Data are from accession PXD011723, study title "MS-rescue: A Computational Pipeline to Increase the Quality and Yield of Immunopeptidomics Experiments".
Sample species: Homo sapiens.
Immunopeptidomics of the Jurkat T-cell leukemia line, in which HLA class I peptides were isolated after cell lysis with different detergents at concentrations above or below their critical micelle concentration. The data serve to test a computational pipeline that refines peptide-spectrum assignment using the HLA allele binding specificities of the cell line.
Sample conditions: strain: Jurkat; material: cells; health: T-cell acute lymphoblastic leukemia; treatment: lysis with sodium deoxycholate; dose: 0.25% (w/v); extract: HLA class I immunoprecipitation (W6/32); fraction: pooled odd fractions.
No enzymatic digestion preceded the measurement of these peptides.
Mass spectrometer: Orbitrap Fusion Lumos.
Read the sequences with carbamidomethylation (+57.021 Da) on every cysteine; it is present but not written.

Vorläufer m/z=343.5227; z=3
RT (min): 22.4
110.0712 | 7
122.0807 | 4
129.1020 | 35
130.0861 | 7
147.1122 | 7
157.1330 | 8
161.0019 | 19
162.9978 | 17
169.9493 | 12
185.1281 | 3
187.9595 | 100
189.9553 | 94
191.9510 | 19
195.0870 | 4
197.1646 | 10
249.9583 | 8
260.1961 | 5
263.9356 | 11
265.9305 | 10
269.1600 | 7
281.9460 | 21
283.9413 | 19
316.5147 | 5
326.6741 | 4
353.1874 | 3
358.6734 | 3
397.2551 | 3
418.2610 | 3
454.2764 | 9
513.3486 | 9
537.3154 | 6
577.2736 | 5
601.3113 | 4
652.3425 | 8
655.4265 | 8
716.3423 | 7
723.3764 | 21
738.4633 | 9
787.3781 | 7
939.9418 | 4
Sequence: KIADM[Oxidation]GHLK (prob. 90%)
Modified residues: oxidation on M5; Molecular formula: C44H77N13O13S; Calculated mass: 1027.5485 Da; Mass error: -2.1 ppm; Share of listed intensity explained: 24%; Backbone bonds with an ion: 7 of 8; Protein: Proliferating cell nuclear antigen (PCNA, P12004); Position in protein: 240-248; Organism: Homo sapiens; Order not shown by the fragments: K1-I2
Labelled peaks:
110.0712 → imm H
129.1020 → y1-H2O
130.0861 → y1-NH3
147.1122 → y1
260.1961 → y2
326.6741 → y6-CH4SO 2+
358.6734 → y6 2+
397.2551 → y3
454.2764 → y4
537.3154 → y5-CH4SO
601.3113 → y5
652.3425 → y6-CH4SO
716.3423 → y6
723.3764 → y7-CH4SO
787.3781 → y7